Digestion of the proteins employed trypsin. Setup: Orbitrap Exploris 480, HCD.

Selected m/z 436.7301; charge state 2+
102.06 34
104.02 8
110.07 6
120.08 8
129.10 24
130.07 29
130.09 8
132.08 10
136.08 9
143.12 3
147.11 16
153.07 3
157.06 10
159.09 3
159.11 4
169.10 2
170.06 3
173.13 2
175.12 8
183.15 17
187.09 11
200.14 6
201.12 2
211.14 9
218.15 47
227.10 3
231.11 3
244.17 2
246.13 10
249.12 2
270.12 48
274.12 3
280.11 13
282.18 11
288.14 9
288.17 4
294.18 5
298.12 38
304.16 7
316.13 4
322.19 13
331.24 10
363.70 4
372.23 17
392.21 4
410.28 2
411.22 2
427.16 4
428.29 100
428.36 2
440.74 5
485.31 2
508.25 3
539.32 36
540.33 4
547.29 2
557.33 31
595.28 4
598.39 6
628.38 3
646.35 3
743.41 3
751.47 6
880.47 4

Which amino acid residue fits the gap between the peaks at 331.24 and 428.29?
The separation is 97.05, consistent with proline (P) at residue mass 97.05.

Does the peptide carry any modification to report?
Nope.

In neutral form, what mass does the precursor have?
Evaluating 2 × (m/z − 1.00728) gives 871.446 Da.

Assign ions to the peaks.
y1 +K 147.11
y2 +A 218.15
y3 +I 331.24
y4 +P 428.29
y5 +E 557.33
y6 +W 743.41
b2 +EW 316.13
y1-H2O 129.10
y1-NH3 130.09
y2-H2O 200.14
y2-NH3 201.12
y4-H2O 410.28
y5-H2O 539.32
y6-NH3 2+ 363.70
b2-H2O 298.12
b3-H2O 427.16
a1 102.06
a2 288.14
internal PI-CO 183.15
internal PI 211.14
internal EP 227.10
internal PIA 282.18
internal EPIA 411.22
imm. W 159.09

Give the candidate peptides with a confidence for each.
1) EWEPIAK [99%]

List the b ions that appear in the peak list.
b2.

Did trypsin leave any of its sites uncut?
There are none.